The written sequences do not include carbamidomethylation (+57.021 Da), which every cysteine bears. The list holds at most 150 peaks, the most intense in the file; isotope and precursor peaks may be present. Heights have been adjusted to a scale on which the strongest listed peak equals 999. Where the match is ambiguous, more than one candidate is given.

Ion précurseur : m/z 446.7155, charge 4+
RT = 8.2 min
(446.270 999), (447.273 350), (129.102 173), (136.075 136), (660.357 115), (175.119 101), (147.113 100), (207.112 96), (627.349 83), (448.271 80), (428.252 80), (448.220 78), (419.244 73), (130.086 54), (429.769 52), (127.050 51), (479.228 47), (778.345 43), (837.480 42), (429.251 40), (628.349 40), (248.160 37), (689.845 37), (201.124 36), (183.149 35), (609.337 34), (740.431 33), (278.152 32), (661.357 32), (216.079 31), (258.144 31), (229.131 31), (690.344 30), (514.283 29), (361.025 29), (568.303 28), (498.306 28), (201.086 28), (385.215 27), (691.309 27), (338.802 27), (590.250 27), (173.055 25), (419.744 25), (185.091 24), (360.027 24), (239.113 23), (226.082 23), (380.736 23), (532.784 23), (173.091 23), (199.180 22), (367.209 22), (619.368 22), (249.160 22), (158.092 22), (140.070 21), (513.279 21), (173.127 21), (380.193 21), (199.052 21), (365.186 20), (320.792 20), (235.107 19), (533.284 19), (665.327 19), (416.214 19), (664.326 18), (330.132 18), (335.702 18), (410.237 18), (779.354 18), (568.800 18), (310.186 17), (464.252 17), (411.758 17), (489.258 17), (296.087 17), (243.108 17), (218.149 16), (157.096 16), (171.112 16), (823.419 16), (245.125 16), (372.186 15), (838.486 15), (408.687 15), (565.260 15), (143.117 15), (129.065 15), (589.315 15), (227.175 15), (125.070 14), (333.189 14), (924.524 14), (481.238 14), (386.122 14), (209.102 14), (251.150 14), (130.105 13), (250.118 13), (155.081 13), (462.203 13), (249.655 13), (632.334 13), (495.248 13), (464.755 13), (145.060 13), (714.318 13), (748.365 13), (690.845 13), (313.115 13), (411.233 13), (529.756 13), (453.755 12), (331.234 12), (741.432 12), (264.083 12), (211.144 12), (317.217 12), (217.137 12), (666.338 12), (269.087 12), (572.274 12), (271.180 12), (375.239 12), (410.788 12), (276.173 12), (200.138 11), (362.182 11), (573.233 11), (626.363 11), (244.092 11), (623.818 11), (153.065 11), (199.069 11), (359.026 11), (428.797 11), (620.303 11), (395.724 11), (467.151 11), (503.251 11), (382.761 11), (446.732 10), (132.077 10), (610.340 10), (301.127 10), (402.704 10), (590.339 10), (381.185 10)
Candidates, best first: {"FKVEYHAGGSTQNSMK": "90%"}
Formula: C77H118N22O25S; Monoisotopic mass: 1782.8359 Da; Matched intensity: 14%; Cleavages seen: 8 of 15; Source protein: Adenosine kinase (Adk, P55264); Position in protein: 72-87; Protein's organism: Mus musculus; Neutral mass: 1782.833 Da; Order not fixed by the main ion series: F1-K2, E4-H6, A7-G9, S10-Q12
Ions assigned:
129.102	y1-18
130.086	y1-17
130.105	y1-18 13C
136.075	Y immonium
147.113	y1
276.173	b2
278.152	y2
365.186	y3
375.239	b3
402.704	b6^2+
462.203	y4-17
479.228	y4
495.248	b9^2+
529.756	b10-18^2+
691.309	y6-17
778.345	y7-17
779.354	y7-17 13C
Looks chimeric with: GDNQSPIELHTK, charge 3, m/z 446.89; its peaks: b2 173.055, y2 248.160, y4 498.306, y5 627.349, y6 740.431, y7 837.480

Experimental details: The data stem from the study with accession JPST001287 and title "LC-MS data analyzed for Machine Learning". The biological source of the sample is Mus musculus. Sample conditions: strain: C57BL/6; material: liver; health: healthy adult male; extract: tryptic and Lys-C peptides. For digestion, trypsin was used. Acquired on Q Exactive.